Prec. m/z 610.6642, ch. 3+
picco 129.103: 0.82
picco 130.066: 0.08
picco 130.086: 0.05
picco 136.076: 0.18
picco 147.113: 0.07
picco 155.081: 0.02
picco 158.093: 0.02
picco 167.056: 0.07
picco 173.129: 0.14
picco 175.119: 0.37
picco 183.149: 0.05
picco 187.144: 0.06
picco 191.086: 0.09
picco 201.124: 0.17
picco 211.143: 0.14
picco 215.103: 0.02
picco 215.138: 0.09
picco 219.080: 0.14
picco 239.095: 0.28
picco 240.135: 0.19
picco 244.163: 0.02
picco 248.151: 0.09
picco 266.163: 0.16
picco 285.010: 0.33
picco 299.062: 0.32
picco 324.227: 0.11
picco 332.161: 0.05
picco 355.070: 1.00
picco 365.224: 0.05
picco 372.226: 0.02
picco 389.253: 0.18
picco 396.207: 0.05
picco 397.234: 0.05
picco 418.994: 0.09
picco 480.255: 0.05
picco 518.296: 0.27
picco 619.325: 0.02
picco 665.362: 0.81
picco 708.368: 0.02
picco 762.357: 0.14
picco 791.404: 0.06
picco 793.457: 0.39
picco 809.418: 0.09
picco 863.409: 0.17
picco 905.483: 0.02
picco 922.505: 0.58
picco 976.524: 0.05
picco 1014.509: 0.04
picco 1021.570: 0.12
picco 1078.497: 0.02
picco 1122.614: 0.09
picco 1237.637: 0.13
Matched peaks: {"175.119": "y_1", "389.253": "y_3", "518.296": "y_4", "665.362": "y_5", "793.457": "y_6", "397.234": "y_6^2+", "922.505": "y_7", "1021.570": "y_8", "1122.614": "y_9", "1237.637": "y_10", "619.325": "y_10^2+", "266.163": "b_2", "365.224": "b_3", "480.255": "b_4", "708.368": "b_6", "809.418": "b_7", "158.093": "y_1-NH3", "372.226": "y_3-NH3", "905.483": "y_7-NH3", "248.151": "b_2-H2O", "791.404": "b_7-H2O", "396.207": "b_7-H2O^2+", "173.129": "internal-TV-CO", "187.144": "internal-TL-CO", "201.124": "internal-TV", "215.103": "internal-VD", "215.138": "internal-TL"}
Leading candidate: HKVDIDTVEKFETLR (secure, 98%)
Calculated mass: 1828.9683 Da
Intensity explained: 48%
Cleavages seen: 12 of 14

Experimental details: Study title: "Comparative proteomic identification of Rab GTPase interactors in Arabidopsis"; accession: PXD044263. Organism of origin: Arabidopsis thaliana. Conditions of this sample: strain: Col-0; material: roots; treatment: naphthyl acetic acid; dose: 5 µM; time: 3 days after treatment (17 days growth); medium: 0.3x Murashige and Skoog, 1% sucrose, liquid; extract: anti-GFP co-immunoprecipitation of crosslinked microsomes. Proteins were digested with trypsin. Tandem mass spectra were obtained on Q Exactive.